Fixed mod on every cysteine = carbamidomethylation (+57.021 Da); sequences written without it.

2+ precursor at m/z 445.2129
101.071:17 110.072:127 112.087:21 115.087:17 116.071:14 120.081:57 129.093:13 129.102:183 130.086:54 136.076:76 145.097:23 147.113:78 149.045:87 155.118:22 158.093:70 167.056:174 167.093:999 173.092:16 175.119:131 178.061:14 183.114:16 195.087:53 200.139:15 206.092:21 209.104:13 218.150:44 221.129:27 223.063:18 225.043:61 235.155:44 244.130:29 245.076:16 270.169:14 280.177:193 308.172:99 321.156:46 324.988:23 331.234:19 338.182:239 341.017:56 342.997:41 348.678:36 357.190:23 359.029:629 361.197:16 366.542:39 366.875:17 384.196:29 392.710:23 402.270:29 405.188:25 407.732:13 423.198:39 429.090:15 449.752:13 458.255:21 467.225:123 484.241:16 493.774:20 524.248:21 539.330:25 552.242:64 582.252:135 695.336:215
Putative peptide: GFAFEYR
Confidence in the match: 80%
Runners-up: none of these (confidence 20%)
Fragment assignments: y1 175.119, y2 338.182, y3 467.225, b4 423.198, b5 552.242, y1-NH3 158.093, y2-NH3 321.156, b4-H2O 405.188, a5 524.248, Imm-R-NH3 112.087, Imm-F 120.081, Imm-Y 136.076

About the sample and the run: Sample organism: Salmo salar. Sample conditions: material: blood serum. For digestion, trypsin was used. Fragmentation was carried out by HCD, with Q Exactive as the instrument.